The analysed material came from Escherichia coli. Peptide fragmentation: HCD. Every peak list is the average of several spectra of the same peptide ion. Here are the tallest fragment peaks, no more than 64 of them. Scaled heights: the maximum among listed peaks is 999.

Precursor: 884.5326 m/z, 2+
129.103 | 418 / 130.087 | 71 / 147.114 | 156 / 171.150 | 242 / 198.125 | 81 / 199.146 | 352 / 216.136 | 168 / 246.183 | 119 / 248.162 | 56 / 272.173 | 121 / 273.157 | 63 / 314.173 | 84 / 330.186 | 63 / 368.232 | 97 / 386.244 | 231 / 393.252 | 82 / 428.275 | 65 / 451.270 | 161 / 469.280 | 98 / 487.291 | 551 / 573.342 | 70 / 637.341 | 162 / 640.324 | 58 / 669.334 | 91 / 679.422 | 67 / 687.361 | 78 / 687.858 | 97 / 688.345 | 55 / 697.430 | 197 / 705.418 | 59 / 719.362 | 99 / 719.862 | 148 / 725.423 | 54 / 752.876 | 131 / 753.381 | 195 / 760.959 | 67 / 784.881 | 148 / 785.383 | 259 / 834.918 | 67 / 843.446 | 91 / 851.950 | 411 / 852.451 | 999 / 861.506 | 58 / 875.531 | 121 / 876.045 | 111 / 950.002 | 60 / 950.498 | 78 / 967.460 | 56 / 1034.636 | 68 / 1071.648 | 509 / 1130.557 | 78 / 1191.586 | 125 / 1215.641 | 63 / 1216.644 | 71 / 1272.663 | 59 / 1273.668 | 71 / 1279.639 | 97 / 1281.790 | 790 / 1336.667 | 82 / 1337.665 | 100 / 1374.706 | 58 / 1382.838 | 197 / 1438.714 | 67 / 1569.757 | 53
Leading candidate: IGSKTPIPLGVTEKVTK
Conf.: 90%
Formula: C80H142N20O24
Source protein: Der GTPase-activating protein YihI (yihI, P0A8H6)
Taxon: Escherichia coli
Order not fixed by the main ion series: I1-K4, P6-I7, P8-L9, G10-V11, T12-V15
Annotated peaks: 147.114 (y1+ +K) | 248.162 (y2+ +T) | 705.418 (y6+) | 861.506 (y8+ +GV) | 1071.648 (y10+ +PL) | 1281.790 (y12+ +PI) | 1382.838 (y13+ +T) | 386.244 (b4+) | 487.291 (b5+ +T) | 697.430 (b7+ +PI) | 760.959 (b15++) | 129.103 (y1-H2O+) | 130.087 (y1-NH3+) | 368.232 (b4-H2O+) | 469.280 (b5-H2O+) | 679.422 (b7-H2O+) | 875.531 (p-H2O++) | 273.157 (int GSK) | 876.045 (p-H2O++ 13C)